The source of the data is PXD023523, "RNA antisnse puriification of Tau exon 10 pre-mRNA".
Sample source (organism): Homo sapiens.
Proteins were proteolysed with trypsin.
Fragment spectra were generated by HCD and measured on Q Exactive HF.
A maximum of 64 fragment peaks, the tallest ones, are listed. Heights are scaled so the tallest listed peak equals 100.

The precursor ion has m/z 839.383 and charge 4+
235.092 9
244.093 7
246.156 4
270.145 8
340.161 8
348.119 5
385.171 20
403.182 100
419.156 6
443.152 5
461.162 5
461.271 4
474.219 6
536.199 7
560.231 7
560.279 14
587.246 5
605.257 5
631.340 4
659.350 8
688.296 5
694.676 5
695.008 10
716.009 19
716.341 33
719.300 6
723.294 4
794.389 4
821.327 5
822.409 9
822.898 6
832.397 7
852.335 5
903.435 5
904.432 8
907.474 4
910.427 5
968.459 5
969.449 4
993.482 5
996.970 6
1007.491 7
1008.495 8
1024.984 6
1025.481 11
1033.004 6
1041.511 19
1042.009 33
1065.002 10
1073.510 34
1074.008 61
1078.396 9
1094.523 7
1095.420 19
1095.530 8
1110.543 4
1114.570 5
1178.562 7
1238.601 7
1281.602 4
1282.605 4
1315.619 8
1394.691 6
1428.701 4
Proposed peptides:
1. SGNSDVYENEIPGGQYTN(+0.98)LHFQAHSM(+15.99)GLGSK	60%
2. SGNSDVYENEIPGGQYTNLHFQAHSM(+15.99)GLGSK at M+1	25%
Either deamidation, or the instrument picked a heavier isotope.
Precursor neutral mass: 3353.503 Da
Assigned peaks under the best match:
235.092 9 ?
244.093 7 ?
246.156 4 ?
270.145 8 ?
340.161 8 int PGGQ
348.119 5 ?
385.171 20 ?
403.182 100 ?
419.156 6 ?
443.152 5 b5-H2O
461.162 5 b5
461.271 4 y5
474.219 6 ?
536.199 7 int YENE
560.231 7 b6
560.279 14 ?
587.246 5 ?
605.257 5 ?
631.340 4 y7-CH4SO
659.350 8 ?
688.296 5 ?
694.676 5 ?
695.008 10 ?
716.009 19 ?
716.341 33 y20³⁺
719.300 6 ?
723.294 4 b7
794.389 4 ?
821.327 5 ?
822.409 9 ?
822.898 6 y15²⁺
832.397 7 y8
852.335 5 b8
903.435 5 y9
904.432 8 y16²⁺
907.474 4 ?
910.427 5 ?
968.459 5 y17²⁺
969.449 4 ?
993.482 5 y19-CH4SO²⁺
996.970 6 y18²⁺
1007.491 7 ?
1008.495 8 ?
1024.984 6 ?
1025.481 11 y19²⁺
1033.004 6 ?
1041.511 19 ?
1042.009 33 y20-CH4SO²⁺
1065.002 10 y20-H2O²⁺
1073.510 34 ?
1074.008 61 y20²⁺
1078.396 9 b10-NH3
1094.523 7 ?
1095.420 19 b10
1095.530 8 ?
1110.543 4 ?
1114.570 5 y11-CH4SO
1178.562 7 y11
1238.601 7 ?
1281.602 4 ?
1282.605 4 ?
1315.619 8 y12
1394.691 6 ?
1428.701 4 y13